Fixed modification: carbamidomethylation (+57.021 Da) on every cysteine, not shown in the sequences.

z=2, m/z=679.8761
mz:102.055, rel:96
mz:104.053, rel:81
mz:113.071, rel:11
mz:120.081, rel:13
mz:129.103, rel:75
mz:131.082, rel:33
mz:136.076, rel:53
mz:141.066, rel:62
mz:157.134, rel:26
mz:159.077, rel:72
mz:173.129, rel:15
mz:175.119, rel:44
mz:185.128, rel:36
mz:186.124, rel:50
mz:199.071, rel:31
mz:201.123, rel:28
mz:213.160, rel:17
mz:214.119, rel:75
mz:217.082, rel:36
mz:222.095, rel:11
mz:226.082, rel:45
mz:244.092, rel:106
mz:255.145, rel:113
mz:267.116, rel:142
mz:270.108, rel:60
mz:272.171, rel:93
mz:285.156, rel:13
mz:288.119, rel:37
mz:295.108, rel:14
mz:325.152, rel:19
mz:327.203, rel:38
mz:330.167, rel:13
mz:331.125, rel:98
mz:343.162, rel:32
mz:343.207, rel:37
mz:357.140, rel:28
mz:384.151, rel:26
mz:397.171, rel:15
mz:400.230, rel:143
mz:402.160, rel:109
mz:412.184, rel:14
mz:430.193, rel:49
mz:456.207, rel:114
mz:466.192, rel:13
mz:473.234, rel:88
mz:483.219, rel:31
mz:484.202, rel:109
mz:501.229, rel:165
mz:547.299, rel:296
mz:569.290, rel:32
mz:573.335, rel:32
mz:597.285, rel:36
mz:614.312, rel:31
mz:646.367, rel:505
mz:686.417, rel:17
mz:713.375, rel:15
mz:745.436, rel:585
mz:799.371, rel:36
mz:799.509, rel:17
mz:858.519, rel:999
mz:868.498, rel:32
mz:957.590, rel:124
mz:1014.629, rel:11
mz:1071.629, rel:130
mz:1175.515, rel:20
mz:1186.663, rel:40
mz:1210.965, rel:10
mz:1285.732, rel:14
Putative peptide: ASENVLVVFGAPR
Probability correct: 0.99
Other possibilities: n/a
Monoisotopic mass: 1357.7354 Da
Precursor mass error: +1.7 ppm
Intensity explained: 83%
Bonds covered: 11 of 12
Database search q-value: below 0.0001
Neutral mass: 1357.738 Da
Residues whose order the peaks leave open: A1-S2
Peak annotations:
E immonium 102.055
F immonium 120.081
a2 131.082
b2-H2O 141.066
b2 159.077
y1 175.119
int NV-CO 186.124
int SE-H2O 199.071
int VL 213.160
int NV 214.119
int SE 217.082
int EN-H2O 226.082
int EN 244.092
y2-NH3 255.145
b3-H2O 270.108
y2 272.171
b3 288.119
int ENV-H2O 325.152
int NVL 327.203
int SEN 331.125
int ENV 343.162
y3 343.207
b4-H2O 384.151
y4 400.230
b4 402.160
int SENV 430.193
a5 473.234
b5-H2O 483.219
b5-NH3 484.202
b5 501.229
y5 547.299
b6-NH3 597.285
b6 614.312
y6 646.367
b7 713.375
y7 745.436
y8 858.519
y9 957.590
y10 1071.629

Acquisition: Origin (species): Nitrososphaera viennensis EN76. Experimental condition: strain: EN76; material: cells; treatment: copper limitation (TETA chelator); time: 13 days; extract: TRIzol protein extract. Digested with trypsin. The spectra were recorded on Q Exactive Plus. Fragment peaks have been charge-reduced to 1+ wherever their charge could be determined.